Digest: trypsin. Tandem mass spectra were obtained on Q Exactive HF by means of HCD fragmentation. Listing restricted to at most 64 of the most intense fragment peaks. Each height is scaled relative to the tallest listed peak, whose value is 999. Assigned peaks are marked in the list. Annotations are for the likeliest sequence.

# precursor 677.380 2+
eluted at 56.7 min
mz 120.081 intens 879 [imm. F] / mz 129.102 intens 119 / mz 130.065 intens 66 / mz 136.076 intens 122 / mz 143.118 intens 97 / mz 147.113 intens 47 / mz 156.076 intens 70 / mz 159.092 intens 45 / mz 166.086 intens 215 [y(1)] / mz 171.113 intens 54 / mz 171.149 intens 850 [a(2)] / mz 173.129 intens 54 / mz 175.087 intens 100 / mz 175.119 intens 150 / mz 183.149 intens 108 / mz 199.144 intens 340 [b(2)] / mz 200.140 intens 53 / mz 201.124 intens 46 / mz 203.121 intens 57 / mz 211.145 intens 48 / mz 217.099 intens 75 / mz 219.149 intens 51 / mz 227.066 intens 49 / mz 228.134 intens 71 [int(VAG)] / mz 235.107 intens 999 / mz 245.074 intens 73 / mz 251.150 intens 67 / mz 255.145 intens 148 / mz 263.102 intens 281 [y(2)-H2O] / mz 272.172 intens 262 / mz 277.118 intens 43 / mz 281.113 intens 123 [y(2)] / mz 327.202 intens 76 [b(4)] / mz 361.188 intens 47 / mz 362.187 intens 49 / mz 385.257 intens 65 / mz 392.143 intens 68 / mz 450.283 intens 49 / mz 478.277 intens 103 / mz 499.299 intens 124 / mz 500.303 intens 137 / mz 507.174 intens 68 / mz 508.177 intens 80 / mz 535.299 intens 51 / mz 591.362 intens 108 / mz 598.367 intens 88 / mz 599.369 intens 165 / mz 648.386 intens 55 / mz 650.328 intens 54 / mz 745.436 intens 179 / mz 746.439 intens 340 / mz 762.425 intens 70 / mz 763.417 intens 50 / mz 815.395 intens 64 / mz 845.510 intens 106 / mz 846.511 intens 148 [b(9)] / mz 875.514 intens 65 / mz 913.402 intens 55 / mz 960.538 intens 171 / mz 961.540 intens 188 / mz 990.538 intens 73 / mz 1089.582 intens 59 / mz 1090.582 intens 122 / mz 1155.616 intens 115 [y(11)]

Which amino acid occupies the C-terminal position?
Phenylalanine, symbol F.

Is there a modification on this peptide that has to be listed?
No modifications to list.

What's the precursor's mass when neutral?
It is 1352.745 Da, since (m/z − 1.00728) × 2 gives that value.

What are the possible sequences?
VVAGVLHLGNIDF, very high

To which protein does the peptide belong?
Unconventional myosin-VI (Myo6, Q64331), residues 340 to 352.

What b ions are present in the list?
b2, b4 and b9.

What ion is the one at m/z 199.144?
m/z 199.144 = b(2); the first 2 residues (VV), charge 1+.

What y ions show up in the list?
y1, y2 and y11.